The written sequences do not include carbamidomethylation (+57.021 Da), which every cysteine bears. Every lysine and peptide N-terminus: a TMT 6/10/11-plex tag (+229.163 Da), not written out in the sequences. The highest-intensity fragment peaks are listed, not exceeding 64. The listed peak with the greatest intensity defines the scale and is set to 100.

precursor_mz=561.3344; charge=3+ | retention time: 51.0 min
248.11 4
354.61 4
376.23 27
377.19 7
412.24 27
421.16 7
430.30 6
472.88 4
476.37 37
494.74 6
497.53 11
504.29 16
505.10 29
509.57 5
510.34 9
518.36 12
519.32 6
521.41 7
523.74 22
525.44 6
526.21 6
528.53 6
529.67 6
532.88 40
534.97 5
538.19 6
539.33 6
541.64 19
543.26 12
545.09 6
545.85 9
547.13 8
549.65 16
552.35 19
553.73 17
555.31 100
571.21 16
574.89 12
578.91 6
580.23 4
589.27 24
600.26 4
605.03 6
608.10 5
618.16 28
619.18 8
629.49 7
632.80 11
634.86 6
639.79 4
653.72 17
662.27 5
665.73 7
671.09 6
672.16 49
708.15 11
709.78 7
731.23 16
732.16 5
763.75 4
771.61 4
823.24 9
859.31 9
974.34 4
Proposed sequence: EVIHN(+0.98)QLLEK - almost certain
Mods: deamidation on N5
Calculated mass: 1680.9816 Da
Taxon: Mus musculus
Measured neutral mass: 1680.981 Da
Order not shown by the fragments: V2-I3
Fragment matches: 555.31 p-H2O+++ | 532.88 b_7++ | 476.37 b_6++ | 505.10 y_2+ | 618.16 y_3+ | 376.23 y_1+ | 412.24 b_5++ | 589.27 b_8++ | 523.74 b_7-H2O++ | 731.23 y_4+ | 571.21 b_3+ | 543.26 a_3+ | 708.15 b_4+ | 823.24 b_5+ | 859.31 y_5+ | 619.18 y_3+ iso1 | 377.19 y_1+ iso1 | 732.16 y_4+ iso1 | 662.27 y_9++ | 600.26 y_3-H2O+ | 974.34 y_6+

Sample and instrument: The biological source of the sample is Mus musculus. Proteolysis was carried out with trypsin. Spectra were acquired by CID fragmentation. Fragments were measured at unit resolution, so match them within 0.5 m/z.